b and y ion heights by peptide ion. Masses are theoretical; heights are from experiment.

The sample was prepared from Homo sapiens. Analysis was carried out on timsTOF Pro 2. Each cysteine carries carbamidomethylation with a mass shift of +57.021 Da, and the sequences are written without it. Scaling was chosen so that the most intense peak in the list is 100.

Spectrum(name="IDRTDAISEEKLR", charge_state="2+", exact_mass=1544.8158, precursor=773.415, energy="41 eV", m_z=[385.219,545.341,601.294,674.383,761.415,785.415,874.499,1130.532,1161.611,1258.627], I=[16.82,44.85,88.77,52.34,83.15,75.68,87.84,44.85,100.00,27.10], assignment=["b3","y4","b5","y5","y6","b7","y7","b10","y10","b11"])

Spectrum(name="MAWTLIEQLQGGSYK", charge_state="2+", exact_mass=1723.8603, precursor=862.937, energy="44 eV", m_z=[397.208,454.230,490.212,511.251,603.296,639.310,716.380,752.394,845.423,880.452,973.481,1009.495,1086.565,1122.579,1235.663,1336.711,1593.827], I=[59.81,36.08,70.12,91.75,48.46,55.66,40.21,62.89,71.14,64.94,21.66,100.00,83.50,98.97,41.24,53.61,46.39], assignment=["y3","y4","b4","y5","b5","y6","b6","y7","b7","y8","b8","y9","b9","y10","y11","y12","y14"])

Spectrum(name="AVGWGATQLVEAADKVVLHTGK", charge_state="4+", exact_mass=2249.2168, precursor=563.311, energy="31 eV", m_z=[414.214,442.241,555.325,654.393,683.888,740.430,753.462,919.013,1067.621,1267.700,1366.769], I=[57.13,87.01,100.00,53.22,83.11,83.11,67.53,53.22,50.63,53.22,75.34], assignment=["b4","y4","y5","y6","y13 2+","y14 2+","y7","y18 2+","y10","y12","y13"])